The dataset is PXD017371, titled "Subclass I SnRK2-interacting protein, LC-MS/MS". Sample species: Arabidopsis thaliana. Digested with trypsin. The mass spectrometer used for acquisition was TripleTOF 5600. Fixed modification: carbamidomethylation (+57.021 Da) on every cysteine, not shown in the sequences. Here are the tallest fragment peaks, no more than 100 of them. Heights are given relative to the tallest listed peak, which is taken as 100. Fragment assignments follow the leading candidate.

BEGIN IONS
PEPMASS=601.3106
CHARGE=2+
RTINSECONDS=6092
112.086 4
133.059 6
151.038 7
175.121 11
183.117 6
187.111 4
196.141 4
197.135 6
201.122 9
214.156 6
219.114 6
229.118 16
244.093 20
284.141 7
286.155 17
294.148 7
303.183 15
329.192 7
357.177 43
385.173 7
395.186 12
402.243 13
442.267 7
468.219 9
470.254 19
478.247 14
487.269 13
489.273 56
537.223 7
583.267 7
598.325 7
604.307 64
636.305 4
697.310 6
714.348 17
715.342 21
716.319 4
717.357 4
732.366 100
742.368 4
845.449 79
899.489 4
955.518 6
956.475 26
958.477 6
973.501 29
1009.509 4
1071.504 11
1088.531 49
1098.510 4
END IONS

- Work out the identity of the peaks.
  732.366 [y6+], 845.449 [y7+], 604.307 [y5+], 489.273 [y4+], 1088.531 [y9+], 357.177 [b3+], 973.501 [y8+], 956.475 [y8-NH3+], 715.342 [y6-NH3+], 244.093 [int DQ], 470.254 [b4+], 286.155 [y2-NH3+], 714.348 [y6-H2O+], 229.118 [b2+], 303.183 [y2+], 478.247 [y8-H2O++], 402.243 [y3+], 175.121 [y1+], 1071.504 [y9-NH3+], 201.122 [a2+], 442.267 [a4+], 294.148 [y5-NH3++], 598.325 [b5+], 112.086 [imm. R-NH3], 1009.509 [b9-H2O+]

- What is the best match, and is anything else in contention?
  {"IDQLQDSVQR": "99%"}

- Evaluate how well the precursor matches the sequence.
  Error -2.7 ppm vs. calculated m/z 601.3122.

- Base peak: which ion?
  It is y6+ at m/z 732.366: the last 6 residues (QDSVQR), charge 1+.

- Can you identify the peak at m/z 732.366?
  m/z 732.366 = y6+; the last 6 residues (QDSVQR), charge 1+.

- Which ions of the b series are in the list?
  b2, b3, b4 and b5.